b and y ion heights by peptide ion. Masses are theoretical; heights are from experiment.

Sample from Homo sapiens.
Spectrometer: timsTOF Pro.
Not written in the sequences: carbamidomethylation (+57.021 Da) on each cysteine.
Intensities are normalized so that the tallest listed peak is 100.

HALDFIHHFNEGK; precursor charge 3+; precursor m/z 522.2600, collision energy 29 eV
366.177/86 y6²⁺
434.707/34 y7²⁺
437.214/100 b4
447.220/63 y4
486.246/81 b8²⁺
584.283/60 b5
594.288/36 y5
622.296/93 y10²⁺
681.323/71 b11²⁺
697.367/36 b6
714.357/71 y12²⁺
731.347/52 y6
834.426/77 b7
868.406/43 y7
1128.558/44 y9

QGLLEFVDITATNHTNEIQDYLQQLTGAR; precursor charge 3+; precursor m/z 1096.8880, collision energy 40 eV
299.171/31 b3
303.178/12 y3
404.225/53 y4
412.255/74 b4
517.309/53 y5
525.291/26 y9²⁺
541.298/74 b5
582.804/59 y10²⁺
645.368/57 y6
646.833/53 y11²⁺
688.366/47 b6
703.375/35 y12²⁺
770.394/98 b14²⁺
773.426/71 y7
787.435/43 b7
820.918/49 b15²⁺
875.442/45 y15²⁺
877.939/40 b16²⁺
886.510/54 y8
902.462/31 b8
942.460/39 b17²⁺
999.002/37 b18²⁺
1000.993/29 y17²⁺
1015.546/51 b9
1049.574/67 y9
1051.517/32 y18²⁺
1063.032/36 b19²⁺
1087.035/26 y19²⁺
1116.594/9 b10
1120.545/21 b20²⁺
1137.559/70 y20²⁺
1164.601/47 y10
1187.631/18 b11
1194.101/41 y21²⁺
1202.077/29 b21²⁺
1251.615/70 y22²⁺
1258.619/34 b22²⁺
1288.678/48 b12
1292.659/40 y11
1301.149/71 y23²⁺
1322.648/30 b23²⁺
1374.683/100 y24²⁺
1386.677/22 b24²⁺
1405.743/22 y12
1439.204/41 y25²⁺
1443.219/30 b25²⁺
1493.743/34 b26²⁺
1495.746/55 y26²⁺
1552.288/40 y27²⁺
1557.773/51 b28²⁺
1580.799/17 y28²⁺

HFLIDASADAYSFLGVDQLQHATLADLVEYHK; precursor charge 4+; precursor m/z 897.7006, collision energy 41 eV
285.135/33 b2
398.219/27 b3
428.222/11 b8²⁺
511.303/74 b4
521.254/54 b10²⁺
544.293/84 y9²⁺
576.278/36 y4
602.785/58 b11²⁺
626.330/39 b5
646.301/100 b12²⁺
675.346/30 y5
697.367/23 b6
698.865/58 y12²⁺
719.836/73 b13²⁺
784.399/47 b7
788.430/43 y6
819.436/44 y14²⁺
854.422/34 b16²⁺
855.436/46 b8
903.457/38 y7
940.979/32 y16²⁺
970.463/50 b9
974.494/29 y8
990.513/43 y17²⁺
1019.024/28 y18²⁺
1041.500/51 b10
1075.566/49 y19²⁺
1149.100/67 y20²⁺
1188.626/32 y10
1192.616/38 y21²⁺
1204.563/12 b11
1251.108/38 b23²⁺
1259.663/33 y11
1274.148/54 y22²⁺
1396.722/21 y12
1446.214/32 y26²⁺

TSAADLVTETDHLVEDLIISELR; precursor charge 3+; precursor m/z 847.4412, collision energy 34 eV
260.124/43 b3
288.203/47 y2
331.161/24 b4
417.246/40 y3
446.188/31 b5
504.278/78 y4
559.272/93 b6
617.362/68 y5
621.286/100 b12²⁺
658.341/36 b7
718.909/48 y12²⁺
727.362/38 b14²⁺
730.446/68 y6
776.422/51 y13²⁺
791.883/52 b15²⁺
843.530/44 y7
849.397/57 b16²⁺
888.431/51 b9
905.939/55 b17²⁺
941.991/53 y16²⁺
958.557/10 y8
962.481/64 b18²⁺
991.526/55 y17²⁺
1048.068/49 y18²⁺
1087.599/25 y9
1105.581/49 y19²⁺
1141.100/50 y20²⁺
1176.618/26 y21²⁺
1186.668/24 y10
1453.717/29 b14

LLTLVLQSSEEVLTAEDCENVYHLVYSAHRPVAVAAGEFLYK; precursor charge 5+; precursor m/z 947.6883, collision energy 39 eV
310.176/100 y2
328.223/47 b3
441.307/71 b4
540.376/52 b5
570.329/28 y4
653.460/52 b6
699.371/33 y5
756.393/52 y6
781.518/68 b7
827.430/40 y7
858.465/43 y16²⁺
868.550/22 b8
939.997/56 y17²⁺
1213.667/42 b11
1245.668/27 y22²⁺
1302.690/27 y23²⁺
1428.720/20 b25²⁺
1553.768/31 b27²⁺

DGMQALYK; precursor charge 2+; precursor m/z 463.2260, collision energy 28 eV
310.176/97 y2
423.260/58 y3
494.297/57 y4
622.356/100 y5
753.396/32 y6
810.418/93 y7

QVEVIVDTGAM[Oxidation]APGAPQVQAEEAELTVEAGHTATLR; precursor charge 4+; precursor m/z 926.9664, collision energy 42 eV
569.329/69 b5
668.398/49 b6
699.373/42 y13²⁺
783.425/52 b7
899.453/100 y17²⁺
955.496/18 y9
963.482/55 y18²⁺
1125.572/50 y21²⁺
1159.566/47 b11
1238.127/76 y24²⁺
1268.696/50 y12
1273.646/37 y25²⁺